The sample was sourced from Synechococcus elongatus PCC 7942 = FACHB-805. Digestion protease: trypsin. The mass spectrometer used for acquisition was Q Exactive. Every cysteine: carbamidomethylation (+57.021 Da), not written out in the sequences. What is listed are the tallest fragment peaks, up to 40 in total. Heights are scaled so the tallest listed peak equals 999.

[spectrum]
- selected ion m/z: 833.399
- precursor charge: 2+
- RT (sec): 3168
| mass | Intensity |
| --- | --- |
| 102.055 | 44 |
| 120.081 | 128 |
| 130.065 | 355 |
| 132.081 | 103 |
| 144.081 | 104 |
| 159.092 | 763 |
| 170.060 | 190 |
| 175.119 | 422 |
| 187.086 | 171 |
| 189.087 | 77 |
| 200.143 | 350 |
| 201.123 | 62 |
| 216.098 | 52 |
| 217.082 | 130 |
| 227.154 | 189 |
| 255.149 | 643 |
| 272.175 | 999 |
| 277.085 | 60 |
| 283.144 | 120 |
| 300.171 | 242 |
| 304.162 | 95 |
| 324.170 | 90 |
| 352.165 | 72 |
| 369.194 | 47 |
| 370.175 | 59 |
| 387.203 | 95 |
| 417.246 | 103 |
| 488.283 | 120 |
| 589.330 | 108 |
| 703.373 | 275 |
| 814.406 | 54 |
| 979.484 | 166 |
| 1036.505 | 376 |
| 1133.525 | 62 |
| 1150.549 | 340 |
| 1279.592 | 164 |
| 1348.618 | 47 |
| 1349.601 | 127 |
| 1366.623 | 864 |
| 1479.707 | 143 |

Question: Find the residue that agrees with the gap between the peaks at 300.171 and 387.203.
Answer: Gap 87.032: serine (S), residue mass 87.032.

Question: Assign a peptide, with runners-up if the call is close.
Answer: WLSENGFENTALER [0.99]

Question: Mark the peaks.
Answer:
m/z 102.055: imm E
m/z 120.081: imm F
m/z 159.092: imm W
m/z 175.119: y1+
m/z 189.087: SE-CO internal
m/z 201.123: LS internal
m/z 216.098: NT internal
m/z 217.082: SE internal
m/z 272.175: a2+
m/z 300.171: b2+
m/z 304.162: y2+
m/z 369.194: b3-H2O+
m/z 387.203: b3+
m/z 417.246: y3+
m/z 488.283: y4+
m/z 589.330: y5+
m/z 703.373: y6+
m/z 814.406: y7-H2O+
m/z 979.484: y8+
m/z 1036.505: y9+
m/z 1133.525: y10-NH3+
m/z 1150.549: y10+
m/z 1279.592: y11+
m/z 1348.618: y12-H2O+
m/z 1349.601: y12-NH3+
m/z 1366.623: y12+
m/z 1479.707: y13+

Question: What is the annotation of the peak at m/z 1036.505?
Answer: m/z 1036.505 = y9+; the last 9 residues (GFENTALER), charge 1+.

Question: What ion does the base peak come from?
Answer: mz=272.175; ion=a2+; description=the first 2 residues (WL), charge 1+, minus CO